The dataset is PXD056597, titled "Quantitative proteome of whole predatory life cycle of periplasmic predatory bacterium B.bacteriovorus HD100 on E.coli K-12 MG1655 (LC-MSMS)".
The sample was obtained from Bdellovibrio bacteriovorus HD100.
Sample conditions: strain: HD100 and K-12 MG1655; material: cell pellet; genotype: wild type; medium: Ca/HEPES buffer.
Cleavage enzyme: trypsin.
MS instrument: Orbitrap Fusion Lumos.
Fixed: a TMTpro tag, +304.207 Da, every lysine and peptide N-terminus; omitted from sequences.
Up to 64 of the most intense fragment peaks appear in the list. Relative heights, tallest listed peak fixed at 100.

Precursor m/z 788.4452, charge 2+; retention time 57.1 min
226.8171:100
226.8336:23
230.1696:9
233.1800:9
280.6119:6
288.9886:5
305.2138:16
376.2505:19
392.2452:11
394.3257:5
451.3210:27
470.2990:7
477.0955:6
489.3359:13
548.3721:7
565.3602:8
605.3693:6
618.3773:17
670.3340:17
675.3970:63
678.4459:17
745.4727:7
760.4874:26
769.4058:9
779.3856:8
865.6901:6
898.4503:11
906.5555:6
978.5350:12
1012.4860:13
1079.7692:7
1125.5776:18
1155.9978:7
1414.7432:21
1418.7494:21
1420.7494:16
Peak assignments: y1 +K at 451.3210, y3 +NI at 678.4459, y5 +VE at 906.5555, b1 +S at 392.2452, b3 +YD at 670.3340, b4 +V at 769.4058, b5 +E at 898.4503, b6 +N at 1012.4860, b7 +I at 1125.5776, whole tag at 305.2138
Suggested sequence: SYDVENIK
Posterior probability: 0.99
PTMs: only the fixed ones; Formula: C58[13C]14H116N12[15N]4O22; Monoisotopic mass: 1574.8801 Da; Precursor error: -2.7 ppm; Explained intensity: 25%; Bond coverage: 6 of 7; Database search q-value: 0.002; Protein: DNA 3'-5' helicase (pcrA, Q6MND7); Position in protein: 525-532; Neutral mass: 1574.876 Da; Order not fixed by the main ion series: Y2-D3